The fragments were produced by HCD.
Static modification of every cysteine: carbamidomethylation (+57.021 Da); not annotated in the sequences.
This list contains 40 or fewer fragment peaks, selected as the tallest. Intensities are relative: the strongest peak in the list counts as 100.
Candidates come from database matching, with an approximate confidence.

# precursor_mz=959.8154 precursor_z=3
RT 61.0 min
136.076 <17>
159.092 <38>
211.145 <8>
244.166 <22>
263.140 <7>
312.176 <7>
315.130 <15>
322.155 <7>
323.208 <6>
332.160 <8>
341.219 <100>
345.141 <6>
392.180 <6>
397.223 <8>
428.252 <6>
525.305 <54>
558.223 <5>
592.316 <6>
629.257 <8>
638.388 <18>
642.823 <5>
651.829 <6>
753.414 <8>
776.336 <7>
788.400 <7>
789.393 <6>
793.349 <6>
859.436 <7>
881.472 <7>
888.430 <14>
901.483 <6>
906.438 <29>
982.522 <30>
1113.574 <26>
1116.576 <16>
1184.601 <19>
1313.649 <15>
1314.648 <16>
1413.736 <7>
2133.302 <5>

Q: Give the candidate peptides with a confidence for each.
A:
1. QDAPYAFLPIWYVEAMTQDLPSPPK (confidence 99%)

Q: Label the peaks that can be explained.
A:
  136.076 immonium Y
  159.092 immonium W
  211.145 int(LP)
  244.166 y2
  263.140 int(YV)
  315.130 b3
  323.208 y3-H2O
  332.160 int(APY)
  341.219 y3
  345.141 int(TQD)
  392.180 int(YVE)
  397.223 int(PIW)
  428.252 y4
  525.305 y5
  558.223 b5-NH3
  592.316 int(PYAFL)
  629.257 b6-NH3
  638.388 y6
  753.414 y7
  788.400 y14++
  793.349 b7
  881.472 y8
  888.430 b8-H2O
  906.438 b8
  982.522 y9
  1113.574 y10
  1116.576 b10
  1184.601 y11
  1313.649 y12
  1314.648 y12 13C

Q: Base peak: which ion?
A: The ion y3 accounts for m/z 341.219: the last 3 residues (PPK), charge 1+.

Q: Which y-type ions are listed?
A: y2, y3, y4, y5, y6, y7, y8, y9, y10, y11, y12 and y14.